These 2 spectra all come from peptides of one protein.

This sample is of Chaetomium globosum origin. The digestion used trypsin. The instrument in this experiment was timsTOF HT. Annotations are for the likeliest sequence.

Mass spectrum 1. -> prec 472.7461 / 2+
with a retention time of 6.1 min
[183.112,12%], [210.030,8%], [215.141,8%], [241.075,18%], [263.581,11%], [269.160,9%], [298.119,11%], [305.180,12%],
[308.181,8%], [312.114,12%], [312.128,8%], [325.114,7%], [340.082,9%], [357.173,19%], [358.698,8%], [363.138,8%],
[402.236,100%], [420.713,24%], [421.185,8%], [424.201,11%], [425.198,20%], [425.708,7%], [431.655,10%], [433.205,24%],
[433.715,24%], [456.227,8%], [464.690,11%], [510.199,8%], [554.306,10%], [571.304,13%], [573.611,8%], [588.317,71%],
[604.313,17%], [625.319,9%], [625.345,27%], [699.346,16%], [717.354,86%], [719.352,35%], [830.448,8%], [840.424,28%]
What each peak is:
305.180 → y3 +SAK
402.236 → y4 +P
588.317 → y5 +W
717.354 → y6 +E
830.448 → y7 +L
357.173 → b3 +NLE
699.346 → y6-18
Peptide: NLEWPSAK
Posterior probability: 99%
Not ruled out: none

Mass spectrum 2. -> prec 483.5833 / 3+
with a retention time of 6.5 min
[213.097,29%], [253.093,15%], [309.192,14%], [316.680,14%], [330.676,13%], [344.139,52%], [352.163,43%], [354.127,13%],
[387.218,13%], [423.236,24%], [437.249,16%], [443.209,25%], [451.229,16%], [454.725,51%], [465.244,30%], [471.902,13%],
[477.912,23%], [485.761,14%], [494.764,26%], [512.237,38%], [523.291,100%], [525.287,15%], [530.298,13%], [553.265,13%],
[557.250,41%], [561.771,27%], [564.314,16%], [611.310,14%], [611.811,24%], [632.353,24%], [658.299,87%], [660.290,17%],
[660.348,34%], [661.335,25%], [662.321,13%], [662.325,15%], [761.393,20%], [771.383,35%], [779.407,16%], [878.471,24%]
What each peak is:
213.097 → y2 +GH
344.139 → y3 +M
443.209 → y4 +V
557.250 → y5 +N
658.299 → y6 +T
771.383 → y7 +I
454.725 → y8(2+) +H
512.237 → y9(2+) +D
561.771 → y10(2+) +V
611.310 → y11(2+) +V
553.265 → y10-17(2+)
309.192 → b3-18
523.291 → b5-18
660.348 → b6-18
661.335 → b6-17
330.676 → b6-18(2+)
387.218 → b7-18(2+)
494.764 → b9-18(2+)
477.912 → parent-17(3+)
253.093 → int DH
352.163 → int VDH
451.229 → int VVDH
465.244 → int VDHI
Peptide: QVVVDHITNVMGH
Posterior probability: 99%
Not ruled out: none

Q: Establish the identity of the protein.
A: Beta-xylanase (CHGG_03680, Q2H7X4).

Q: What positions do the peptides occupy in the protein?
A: QVVVDHITNVMGH (89-101), NLEWPSAK (158-165).

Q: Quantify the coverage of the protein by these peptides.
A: Sequence coverage: 21/315 residues, 7%.